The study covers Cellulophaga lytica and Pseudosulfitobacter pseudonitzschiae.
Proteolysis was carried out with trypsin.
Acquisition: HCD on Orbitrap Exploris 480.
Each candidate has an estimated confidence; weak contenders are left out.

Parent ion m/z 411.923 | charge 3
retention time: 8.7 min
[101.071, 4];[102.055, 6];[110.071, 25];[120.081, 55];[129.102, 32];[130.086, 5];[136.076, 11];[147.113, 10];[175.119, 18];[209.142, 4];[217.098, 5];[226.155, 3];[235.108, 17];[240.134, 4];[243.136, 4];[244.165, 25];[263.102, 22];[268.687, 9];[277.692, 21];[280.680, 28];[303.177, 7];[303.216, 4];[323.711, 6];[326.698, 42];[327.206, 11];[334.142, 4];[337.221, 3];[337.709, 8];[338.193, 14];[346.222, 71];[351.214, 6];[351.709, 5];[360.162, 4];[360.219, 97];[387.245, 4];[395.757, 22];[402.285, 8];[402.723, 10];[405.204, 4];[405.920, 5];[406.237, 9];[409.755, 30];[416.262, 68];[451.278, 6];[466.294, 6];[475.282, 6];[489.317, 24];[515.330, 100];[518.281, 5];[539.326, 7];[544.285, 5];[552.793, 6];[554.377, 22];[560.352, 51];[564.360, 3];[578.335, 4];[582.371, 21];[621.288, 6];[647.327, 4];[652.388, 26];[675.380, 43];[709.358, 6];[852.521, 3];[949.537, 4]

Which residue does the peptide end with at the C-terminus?
It is arginine (R).

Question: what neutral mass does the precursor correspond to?
Applying (m/z − 1.00728) × 3 yields 1232.747 Da.

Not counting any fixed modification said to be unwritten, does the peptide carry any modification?
No.

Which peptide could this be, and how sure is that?
RKPSLHVIQR
Est. probability: 99%
Other candidates: none close

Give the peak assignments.
175.119 -> y1; 303.177 -> y2; 416.262 -> y3; 515.330 -> y4; 652.388 -> y5; 326.698 -> y5²⁺; 475.282 -> y8²⁺; 539.326 -> y9²⁺; 582.371 -> b5; 360.219 -> b6²⁺; 409.755 -> b7²⁺; 466.294 -> b8²⁺; 451.278 -> b4-H2O; 564.360 -> b5-H2O; 351.214 -> b6-H2O²⁺; 351.709 -> b6-NH3²⁺; 554.377 -> a5; 405.920 -> precursor-H2O³⁺; 226.155 -> int(KP); 101.071 -> imm(Q); 110.071 -> imm(H)
Another precursor seems to contribute: FDASVKR (2+, m/z 411.73): 263.102 -> b2; 303.216 -> y2; 334.142 -> b3; 402.285 -> y3; 489.317 -> y4; 560.352 -> y5; 675.380 -> y6